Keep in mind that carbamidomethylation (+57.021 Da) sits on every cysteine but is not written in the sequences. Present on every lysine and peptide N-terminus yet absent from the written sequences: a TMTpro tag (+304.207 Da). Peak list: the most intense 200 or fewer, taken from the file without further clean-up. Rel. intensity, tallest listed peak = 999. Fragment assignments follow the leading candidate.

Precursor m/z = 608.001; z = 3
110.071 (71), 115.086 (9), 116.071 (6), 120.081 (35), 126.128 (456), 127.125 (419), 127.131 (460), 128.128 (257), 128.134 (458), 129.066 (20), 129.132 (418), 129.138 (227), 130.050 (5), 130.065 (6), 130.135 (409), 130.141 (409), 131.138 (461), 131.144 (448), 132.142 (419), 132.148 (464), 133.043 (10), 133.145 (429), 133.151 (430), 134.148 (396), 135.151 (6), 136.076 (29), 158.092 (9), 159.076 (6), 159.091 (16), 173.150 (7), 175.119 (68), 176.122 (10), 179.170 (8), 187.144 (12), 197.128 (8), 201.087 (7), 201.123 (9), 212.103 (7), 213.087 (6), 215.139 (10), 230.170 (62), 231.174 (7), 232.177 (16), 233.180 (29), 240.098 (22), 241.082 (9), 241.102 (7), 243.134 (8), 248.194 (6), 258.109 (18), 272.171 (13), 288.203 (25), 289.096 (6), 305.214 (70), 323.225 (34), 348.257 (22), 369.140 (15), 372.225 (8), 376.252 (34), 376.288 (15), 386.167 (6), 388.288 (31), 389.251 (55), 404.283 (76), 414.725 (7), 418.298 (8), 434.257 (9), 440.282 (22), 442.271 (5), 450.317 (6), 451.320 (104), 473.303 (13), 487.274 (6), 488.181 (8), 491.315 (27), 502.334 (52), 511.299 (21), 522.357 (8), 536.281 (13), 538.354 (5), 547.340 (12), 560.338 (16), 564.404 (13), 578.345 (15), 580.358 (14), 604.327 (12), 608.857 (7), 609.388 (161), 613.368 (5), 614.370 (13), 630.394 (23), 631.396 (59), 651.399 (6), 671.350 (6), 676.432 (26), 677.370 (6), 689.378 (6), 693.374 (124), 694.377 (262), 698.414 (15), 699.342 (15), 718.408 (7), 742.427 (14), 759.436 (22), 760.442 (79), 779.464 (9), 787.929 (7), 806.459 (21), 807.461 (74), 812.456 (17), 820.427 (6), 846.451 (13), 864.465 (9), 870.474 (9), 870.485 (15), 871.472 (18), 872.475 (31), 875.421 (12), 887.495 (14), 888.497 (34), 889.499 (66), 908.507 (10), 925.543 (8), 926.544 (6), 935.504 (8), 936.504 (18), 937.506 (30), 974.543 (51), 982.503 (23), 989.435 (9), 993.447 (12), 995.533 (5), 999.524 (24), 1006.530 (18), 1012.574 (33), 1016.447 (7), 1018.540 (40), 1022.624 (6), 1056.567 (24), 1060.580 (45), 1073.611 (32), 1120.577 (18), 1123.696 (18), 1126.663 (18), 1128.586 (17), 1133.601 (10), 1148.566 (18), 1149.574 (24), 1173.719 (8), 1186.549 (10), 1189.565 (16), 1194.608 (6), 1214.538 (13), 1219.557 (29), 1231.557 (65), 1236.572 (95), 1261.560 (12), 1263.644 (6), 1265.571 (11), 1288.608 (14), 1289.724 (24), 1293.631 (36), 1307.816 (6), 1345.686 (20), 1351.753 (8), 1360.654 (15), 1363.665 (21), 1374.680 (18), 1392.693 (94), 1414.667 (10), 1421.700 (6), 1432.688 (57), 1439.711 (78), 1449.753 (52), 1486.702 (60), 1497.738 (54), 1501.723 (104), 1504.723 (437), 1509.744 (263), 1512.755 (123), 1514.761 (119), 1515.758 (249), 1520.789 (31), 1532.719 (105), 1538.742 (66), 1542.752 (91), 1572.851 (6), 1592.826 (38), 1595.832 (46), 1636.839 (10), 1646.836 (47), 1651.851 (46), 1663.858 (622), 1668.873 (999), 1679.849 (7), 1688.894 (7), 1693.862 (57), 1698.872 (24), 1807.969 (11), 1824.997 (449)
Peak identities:
175.119,y1 +R
288.203,y2 +I
389.251,y3 +T
502.334,y4 +L
630.394,y5 +Q
759.436,y6 +E
887.495,y7 +Q
404.283,b1 +V
491.315,b2 +S
578.345,b3 +S
693.374,b4 +D
806.459,b5 +L
935.504,b6 +E
158.092,y1-NH3
372.225,y3-NH3
613.368,y5-NH3
870.474,y7-NH3
473.303,b2-H2O
560.338,b3-H2O
376.288,a1
305.214,intact tag
126.128,tag reporter
127.125,tag reporter
127.131,tag reporter
128.128,tag reporter
128.134,tag reporter
129.132,tag reporter
129.138,tag reporter
130.135,tag reporter
130.141,tag reporter
131.138,tag reporter
131.144,tag reporter
132.142,tag reporter
132.148,tag reporter
133.145,tag reporter
133.151,tag reporter
134.148,tag reporter
135.151,tag reporter
176.122,y1 isotope
Interpretation: VSSDLEQEQLTIR
Confidence: 0.90
Elemental formula: C71[13C]7H133N19[15N]2O28
Calculated monoisotopic mass: 1820.9804 Da
Intensity explained: 50%
Cleavages seen: 12 of 12
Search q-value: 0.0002
Source protein: Reticulon-3 (Rtn3, Q6RJR6)
Residues: 651-663
Taxon: Rattus norvegicus
Precursor neutral mass: 1820.981 Da

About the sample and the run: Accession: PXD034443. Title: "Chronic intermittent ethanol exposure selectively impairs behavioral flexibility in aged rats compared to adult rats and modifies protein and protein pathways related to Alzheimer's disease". Sample source (organism): Rattus norvegicus. Sample details: material: hippocampus; time: young adult (8 weeks old at start); tmt mix: ethanol gavage and water gavage rats; fraction: 14. Enzymatic digestion was performed using trypsin. Spectra were acquired on Q Exactive HF.